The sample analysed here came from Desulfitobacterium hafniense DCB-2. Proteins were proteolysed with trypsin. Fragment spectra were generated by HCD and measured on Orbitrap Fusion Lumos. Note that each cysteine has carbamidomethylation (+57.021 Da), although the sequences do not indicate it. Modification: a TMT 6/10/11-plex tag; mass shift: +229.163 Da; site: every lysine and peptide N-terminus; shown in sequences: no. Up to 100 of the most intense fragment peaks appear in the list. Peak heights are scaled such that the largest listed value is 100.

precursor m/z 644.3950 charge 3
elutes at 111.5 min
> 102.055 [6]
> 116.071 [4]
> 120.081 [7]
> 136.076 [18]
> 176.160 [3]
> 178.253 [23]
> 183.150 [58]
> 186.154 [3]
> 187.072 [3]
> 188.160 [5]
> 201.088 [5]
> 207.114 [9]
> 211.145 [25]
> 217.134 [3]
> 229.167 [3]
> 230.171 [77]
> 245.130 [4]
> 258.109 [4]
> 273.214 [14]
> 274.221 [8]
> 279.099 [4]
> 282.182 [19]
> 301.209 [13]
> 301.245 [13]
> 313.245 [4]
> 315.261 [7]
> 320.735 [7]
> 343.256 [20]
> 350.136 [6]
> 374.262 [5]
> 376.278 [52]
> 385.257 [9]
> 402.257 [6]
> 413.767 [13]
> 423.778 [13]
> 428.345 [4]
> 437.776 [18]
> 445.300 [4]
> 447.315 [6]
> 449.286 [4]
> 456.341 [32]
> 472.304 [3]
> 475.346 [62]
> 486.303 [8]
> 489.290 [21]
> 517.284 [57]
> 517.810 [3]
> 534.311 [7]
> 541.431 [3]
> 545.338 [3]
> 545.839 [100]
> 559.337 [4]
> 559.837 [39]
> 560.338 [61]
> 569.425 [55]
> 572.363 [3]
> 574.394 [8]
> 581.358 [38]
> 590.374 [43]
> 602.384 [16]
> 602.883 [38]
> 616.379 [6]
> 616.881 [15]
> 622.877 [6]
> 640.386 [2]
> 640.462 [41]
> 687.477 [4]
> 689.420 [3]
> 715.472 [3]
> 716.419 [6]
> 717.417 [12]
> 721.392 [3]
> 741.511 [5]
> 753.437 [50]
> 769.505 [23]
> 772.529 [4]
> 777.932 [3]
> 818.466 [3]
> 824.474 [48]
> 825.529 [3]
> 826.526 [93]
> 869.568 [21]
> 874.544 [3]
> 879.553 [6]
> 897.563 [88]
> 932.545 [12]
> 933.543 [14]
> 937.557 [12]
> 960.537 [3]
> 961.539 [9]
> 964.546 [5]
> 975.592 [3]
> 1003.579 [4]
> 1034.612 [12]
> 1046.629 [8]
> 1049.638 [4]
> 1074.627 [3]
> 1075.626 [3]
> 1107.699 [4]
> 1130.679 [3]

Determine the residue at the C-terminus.
K (lysine).

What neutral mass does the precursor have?
Take the m/z, subtract 1.00728, multiply what remains by 3, and you get 1930.163 Da.

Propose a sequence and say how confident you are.
LLLAEGAPIAYDVK
Confidence: secure
Lower-ranked matches: none in contention

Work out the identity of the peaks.
826.526 = b_6 | 897.563 = b_7 | 230.171 = cleaved tag | 475.346 = y_2 | 183.150 = int PI-28 | 569.425 = b_3 | 376.278 = y_1 | 753.437 = y_4 | 824.474 = y_5 | 590.374 = y_3 | 640.462 = b_4 | 456.341 = b_2 | 211.145 = int PI | 769.505 = b_5 | 869.568 = a_7 | 343.256 = b_1 | 282.182 = int API | 136.076 = Imm-Y | 937.557 = y_6 | 1034.612 = y_7 | 315.261 = a_1 | 879.553 = b_7-18 | 102.055 = Imm-E | 350.136 = int AYD | 741.511 = a_5 | 201.088 = int AE | 258.109 = int AEG | 279.099 = int YD | 1107.699 = b_9 | 428.345 = a_2 | 541.431 = a_3 | 517.810 = y_7^2 | 572.363 = y_3-18 | 187.072 = int EG

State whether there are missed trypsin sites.
No.

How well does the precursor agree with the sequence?
We calculate m/z 644.3921, so the error is +4.5 ppm.

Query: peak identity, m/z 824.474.
The peak at m/z 824.474 is assigned to y_5, which represents the last 5 residues (AYDVK), charge 1+.

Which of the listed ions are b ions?
b1, b2, b3, b4, b5, b6, b7 and b9.